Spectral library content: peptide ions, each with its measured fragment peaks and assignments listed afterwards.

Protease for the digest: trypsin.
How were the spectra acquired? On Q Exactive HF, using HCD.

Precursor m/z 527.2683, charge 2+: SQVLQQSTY
101.071|16 <Q immonium>
102.055|4
105.066|22
110.072|25
115.087|3
116.071|5
120.081|11
129.066|5
129.103|12
130.087|5
136.076|49 <Y immonium>
143.082|5
143.118|6
146.093|4
147.113|5
161.092|7 <int(ST-CO)>
165.055|31
171.077|7 <int(ST-H2O)>
175.119|14
181.061|15
182.081|62 <y1>
185.165|6 <int(VL-CO)>
187.108|4
188.103|4 <a2>
189.087|12 <int(ST)>
198.088|10 <b2-H2O>
199.072|9 <b2-NH3>
213.160|7 <int(VL)>
216.098|100 <b2>
237.124|4
239.114|6
240.098|9
242.150|16 <int(LQ)>
250.119|4
257.125|13 <int(QQ)>
265.119|9 <y2-H2O>
270.145|3
278.658|4
283.129|21 <y2>
298.140|4 <b3-NH3>
299.135|4
309.120|3
315.166|50 <b3>
326.146|6 <int(QQS-H2O)>
327.130|5
334.140|7
341.219|10 <int(QVL)>
344.157|4 <int(QQS)>
352.151|3 <y3-H2O>
370.209|8 <int(LQQ)>
383.693|6
410.167|5
428.250|11 <b4>
440.714|7
462.199|4
469.277|4 <int(QVLQ)>
480.209|6 <y4-H2O>
516.235|4
556.309|6 <b5>
601.324|5
603.346|5
608.268|5 <y5-H2O>
629.319|9
816.458|5
Assignment confidence: very high

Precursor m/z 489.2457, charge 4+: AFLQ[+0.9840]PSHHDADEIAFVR
102.056|12 <E immonium>
104.071|5
110.072|25 <H immonium>
112.087|5 <R-NH3 immonium>
114.103|4
115.087|7
116.071|6
120.081|100 <F immonium>
122.082|5
129.103|21
130.087|11
132.081|6
136.076|20
143.118|16
147.113|11
157.134|34 <int(IA-CO)>
158.093|8 <y1-NH3>
159.092|4
171.113|6
173.093|5
173.129|9
175.119|50 <y1>
183.113|7
185.129|19 <int(IA)>
185.165|6
187.087|7
187.108|8
187.145|4
191.118|56 <a2>
197.129|8
199.181|7
200.140|5
201.124|9
215.140|22 <int(LQ[+0.9840]-CO)>
219.113|43 <b2>
219.150|8 <int(FV-CO)>
233.165|9 <int(FL-CO)>
243.134|16 <int(LQ[+0.9840])>
246.124|17
247.145|5 <int(FV)>
251.068|4
257.161|8 <y2-NH3>
261.161|5 <int(FL)>
272.172|5
274.119|17
274.188|18 <y2>
332.197|12 <b3>
380.654|6
421.256|41 <y3>
436.170|5
445.176|9
492.293|55 <y4>
501.718|4
559.309|11
566.295|4
605.377|5 <y5>
610.770|6 <b11 2+>
621.335|9
675.291|7 <b12 2+>
706.378|16
722.383|8
760.301|11
793.421|17
889.344|13
Assignment confidence: high

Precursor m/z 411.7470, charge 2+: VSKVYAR
100.076|8
102.055|9
104.071|18
110.072|42
112.087|19 <R-NH3 immonium>
115.087|15
116.071|22
120.081|19
122.081|42
127.039|9
128.071|11
129.066|9
129.102|100
130.050|9
130.086|31
136.076|31 <Y immonium>
143.118|10
145.050|8
147.113|26
152.071|8
157.097|7
158.093|40 <y1-NH3>
159.113|11 <a2>
166.087|7
169.097|8 <b2-H2O>
171.077|10
171.113|11
175.119|54 <y1>
183.113|7
184.074|12
187.108|11 <b2>
211.058|18
216.135|13
223.058|10
225.073|16
232.061|9
234.076|8
240.134|8
246.156|12 <y2>
250.071|23
251.068|10
251.103|7
302.056|10
318.695|16 <y5 2+>
324.215|8
327.131|7
350.171|7
353.110|11
362.211|18 <y6 2+>
366.166|7
393.129|11
393.166|17
393.178|9
393.202|10
394.113|9
394.125|9
394.149|9
394.161|19
394.196|15
409.220|28 <y3>
418.230|8
508.288|46 <y4>
636.383|16 <y5>
723.414|18 <y6>
Assignment confidence: very high